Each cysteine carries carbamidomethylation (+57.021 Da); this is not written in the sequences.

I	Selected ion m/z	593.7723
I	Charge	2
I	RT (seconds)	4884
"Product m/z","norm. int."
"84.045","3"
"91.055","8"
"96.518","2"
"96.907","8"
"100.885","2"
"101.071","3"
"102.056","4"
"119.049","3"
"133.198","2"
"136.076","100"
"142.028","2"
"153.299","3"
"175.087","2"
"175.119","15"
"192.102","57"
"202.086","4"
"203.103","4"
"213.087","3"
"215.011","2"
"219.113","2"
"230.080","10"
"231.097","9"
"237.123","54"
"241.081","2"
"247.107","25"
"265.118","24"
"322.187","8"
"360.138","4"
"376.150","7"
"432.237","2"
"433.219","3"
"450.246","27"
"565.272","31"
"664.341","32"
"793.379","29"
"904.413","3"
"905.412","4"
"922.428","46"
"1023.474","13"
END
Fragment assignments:
m/z 175.12: y1+
m/z 322.19: y2+
m/z 450.25: y3+
m/z 565.27: y4+
m/z 664.34: y5+
m/z 793.38: y6+
m/z 922.43: y7+
m/z 1023.47: y8+
m/z 265.12: b2+
m/z 432.24: y3-H2O+
m/z 433.22: y3-NH3+
m/z 904.41: y7-H2O+
m/z 247.11: b2-H2O+
m/z 376.15: b3-H2O+
m/z 237.12: a2+
m/z 203.10: TE-CO internal
m/z 213.09: TE-H2O internal
m/z 231.10: TE internal
m/z 360.14: TEE internal
m/z 84.05: immonium E-H2O
m/z 101.07: immonium Q
m/z 102.06: immonium E
m/z 136.08: immonium Y
First choice: YTEEVDQFR - 0.99
Mods: none; Formula: C52H75N13O19; Monoisotopic mass: 1185.5302 Da; Precursor mass error: -0.1 ppm; Explained intensity: 80%; Cleavages seen: 8 of 8; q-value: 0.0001; Measured neutral mass: 1185.530 Da; Residues whose order the peaks leave open: none

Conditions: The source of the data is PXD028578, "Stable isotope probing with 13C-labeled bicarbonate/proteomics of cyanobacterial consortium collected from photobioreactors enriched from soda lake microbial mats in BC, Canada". Conditions of this sample: organism: cyanobacterial consortium (Candidatus Phormidium alkaliphilum with heterotrophic bacteria); material: cell pellet; treatment: 13C-bicarbonate (2% 13C); setting: stirred photobioreactor, 16:8 h light:dark. The protein sample was treated with trypsin for digestion. The instrument in this experiment was Q Exactive; ions were fragmented by HCD.